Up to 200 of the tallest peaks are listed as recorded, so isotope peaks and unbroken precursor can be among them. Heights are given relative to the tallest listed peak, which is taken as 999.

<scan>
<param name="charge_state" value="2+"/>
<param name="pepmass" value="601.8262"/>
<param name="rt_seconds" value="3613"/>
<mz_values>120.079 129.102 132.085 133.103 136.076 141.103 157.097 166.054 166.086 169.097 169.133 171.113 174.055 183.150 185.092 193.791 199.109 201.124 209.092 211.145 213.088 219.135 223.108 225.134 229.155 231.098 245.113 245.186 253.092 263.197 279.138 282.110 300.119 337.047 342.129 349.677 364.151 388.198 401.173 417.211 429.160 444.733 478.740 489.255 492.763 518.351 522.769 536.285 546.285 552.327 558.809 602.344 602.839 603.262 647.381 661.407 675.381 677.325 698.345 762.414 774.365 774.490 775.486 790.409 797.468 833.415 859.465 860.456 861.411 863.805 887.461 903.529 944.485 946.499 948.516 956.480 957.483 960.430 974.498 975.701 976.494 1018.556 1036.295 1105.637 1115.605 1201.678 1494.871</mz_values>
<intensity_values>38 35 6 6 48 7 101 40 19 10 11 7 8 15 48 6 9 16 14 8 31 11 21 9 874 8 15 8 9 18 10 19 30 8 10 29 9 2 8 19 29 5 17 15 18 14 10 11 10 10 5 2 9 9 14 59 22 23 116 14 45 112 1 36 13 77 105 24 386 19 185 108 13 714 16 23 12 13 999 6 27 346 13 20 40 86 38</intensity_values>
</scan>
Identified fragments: imm(Y) 136.08 | a2 157.10 | b2 185.09 | y2-H2O 211.15 | internal PD 213.09 | y2 229.16 | b3-H2O 282.11 | b3 300.12 | internal PDE 342.13 | b6++ 349.68 | b4 429.16 | b8-H2O++ 478.74 | y5 661.41 | b6 698.35 | y6 774.49 | a7 833.42 | b7 861.41 | y7 903.53 | a8 946.50 | b8-H2O 956.48 | b8-H2O isotope 957.48 | b8 974.50 | y8 1018.56 | y9 1115.61
Best candidate: SPDELRYLPL
Confidence: near certain, 99%
Other possibilities: none in contention
Mods: none | Elemental formula: C55H87N13O17 | Calculated mass: 1201.6343 Da | Precursor error: +3.0 ppm | Bonds covered: 8 of 9 | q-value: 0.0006 | Protein's organism: Homo sapiens | Measured neutral mass: 1201.638 Da

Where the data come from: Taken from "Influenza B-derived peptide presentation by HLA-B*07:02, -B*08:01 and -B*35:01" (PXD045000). The sample material stems from Homo sapiens. Experimental condition: strain: C1R.B*07:02; material: B-lymphoblastoid cells; genotype: transfected with HLA-B*07:02; treatment: uninfected; extract: HLA class I peptides immunopurified with W6/32 antibody; fraction: pool 8. The samples were not digested with a protease. The instrument was Q Exactive.